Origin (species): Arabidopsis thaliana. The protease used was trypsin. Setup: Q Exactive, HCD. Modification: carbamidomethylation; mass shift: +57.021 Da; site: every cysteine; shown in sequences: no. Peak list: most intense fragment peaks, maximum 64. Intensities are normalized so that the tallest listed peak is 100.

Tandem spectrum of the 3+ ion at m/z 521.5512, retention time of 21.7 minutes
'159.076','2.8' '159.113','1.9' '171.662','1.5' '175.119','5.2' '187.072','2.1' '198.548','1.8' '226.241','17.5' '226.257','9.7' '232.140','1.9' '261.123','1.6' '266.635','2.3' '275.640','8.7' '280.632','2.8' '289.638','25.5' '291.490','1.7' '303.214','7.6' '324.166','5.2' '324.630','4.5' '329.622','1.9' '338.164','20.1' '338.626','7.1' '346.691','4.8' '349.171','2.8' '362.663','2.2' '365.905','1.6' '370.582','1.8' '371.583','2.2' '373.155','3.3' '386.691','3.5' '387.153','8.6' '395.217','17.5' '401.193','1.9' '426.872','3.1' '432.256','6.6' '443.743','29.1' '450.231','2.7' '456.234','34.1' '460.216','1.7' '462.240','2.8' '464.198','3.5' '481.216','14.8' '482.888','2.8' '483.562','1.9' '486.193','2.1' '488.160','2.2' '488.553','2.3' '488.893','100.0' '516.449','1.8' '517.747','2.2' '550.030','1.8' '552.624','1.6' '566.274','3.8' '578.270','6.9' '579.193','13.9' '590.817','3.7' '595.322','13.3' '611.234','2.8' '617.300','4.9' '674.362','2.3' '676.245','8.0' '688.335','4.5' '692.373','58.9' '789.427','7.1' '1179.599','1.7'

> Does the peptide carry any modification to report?
Yes, this peptide carries phosphorylation on S3 and phosphorylation on S5.

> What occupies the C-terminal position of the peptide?
Arginine [R].

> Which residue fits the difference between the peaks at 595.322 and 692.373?
Observed difference: 97.051. Matching residue: proline (P). Residue mass: 97.053.

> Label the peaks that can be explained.
159.076 = a2, 175.119 = y1, 187.072 = b2, 261.123 = int. PY, 303.214 = y2, 338.626 = b6-H3PO4++, 346.691 = y5++, 387.153 = b7-H3PO4++, 395.217 = y6++, 432.256 = y3, 443.743 = y7++, 488.893 = precursor-H3PO4+++, 579.193 = b5-H3PO4, 595.322 = y4, 674.362 = y5-H2O, 676.245 = b6-H3PO4, 692.373 = y5, 789.427 = y6

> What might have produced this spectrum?
GES(ph)RS(ph)PPPYEKR 99%